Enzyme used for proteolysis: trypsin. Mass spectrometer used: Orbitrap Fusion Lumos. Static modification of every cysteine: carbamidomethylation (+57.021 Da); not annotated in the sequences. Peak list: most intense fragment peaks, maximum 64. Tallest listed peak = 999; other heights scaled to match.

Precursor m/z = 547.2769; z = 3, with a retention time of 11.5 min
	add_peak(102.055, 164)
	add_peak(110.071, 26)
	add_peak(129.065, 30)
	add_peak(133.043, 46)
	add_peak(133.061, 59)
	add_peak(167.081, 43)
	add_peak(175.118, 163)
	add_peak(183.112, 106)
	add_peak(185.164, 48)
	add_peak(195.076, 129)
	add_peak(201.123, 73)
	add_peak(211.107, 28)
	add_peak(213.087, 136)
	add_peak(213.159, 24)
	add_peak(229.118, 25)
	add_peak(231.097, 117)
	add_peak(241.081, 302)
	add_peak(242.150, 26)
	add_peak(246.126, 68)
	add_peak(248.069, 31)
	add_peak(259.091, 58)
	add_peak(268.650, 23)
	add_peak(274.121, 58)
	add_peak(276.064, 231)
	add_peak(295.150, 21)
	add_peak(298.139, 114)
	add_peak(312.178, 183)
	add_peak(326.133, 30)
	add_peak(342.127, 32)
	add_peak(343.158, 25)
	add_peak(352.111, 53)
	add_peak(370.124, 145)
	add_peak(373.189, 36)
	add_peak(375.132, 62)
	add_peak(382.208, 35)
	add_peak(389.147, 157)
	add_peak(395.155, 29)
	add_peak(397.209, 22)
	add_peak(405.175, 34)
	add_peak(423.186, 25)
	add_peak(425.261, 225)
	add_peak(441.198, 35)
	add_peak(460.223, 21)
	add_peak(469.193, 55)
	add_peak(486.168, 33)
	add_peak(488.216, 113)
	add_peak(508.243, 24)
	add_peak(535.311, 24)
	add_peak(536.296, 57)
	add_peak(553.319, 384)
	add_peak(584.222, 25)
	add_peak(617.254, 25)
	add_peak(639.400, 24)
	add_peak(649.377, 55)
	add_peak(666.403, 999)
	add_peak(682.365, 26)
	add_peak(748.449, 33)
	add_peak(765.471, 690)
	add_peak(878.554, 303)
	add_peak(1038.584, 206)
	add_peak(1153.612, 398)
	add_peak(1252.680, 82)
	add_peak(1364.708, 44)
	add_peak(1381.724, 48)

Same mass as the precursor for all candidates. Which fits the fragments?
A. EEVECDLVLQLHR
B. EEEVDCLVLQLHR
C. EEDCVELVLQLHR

(B)
Matching b and y ions: 10 for A, 12 for B and 9 for C.

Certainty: almost certain, 99%
Marked peaks:
175.12 y_1
312.18 y_2
425.26 y_3
553.32 y_4
666.40 y_5
765.47 y_6
878.55 y_7
1038.58 y_8
1153.61 y_9
1252.68 y_10
1381.72 y_11
259.09 b_2
295.15 y_2-NH3
535.31 y_4-H2O
536.30 y_4-NH3
268.65 y_4-NH3²⁺
649.38 y_5-NH3
748.45 y_6-NH3
1364.71 y_11-NH3
682.37 y_11-H2O²⁺
241.08 b_2-H2O
370.12 b_3-H2O
469.19 b_4-H2O
584.22 b_5-H2O
102.06 a_1
231.10 a_2
185.16 int LV-CO
201.12 int EV-CO
211.11 int EV-H2O
213.16 int LV
229.12 int EV
242.15 int LQ
246.13 int CL-CO
248.07 int DC-CO
274.12 int CL
276.06 int DC
373.19 int CLV
375.13 int VDC
389.15 int DCL
488.22 int VDCL
110.07 imm(H)
133.04 imm(C(cam))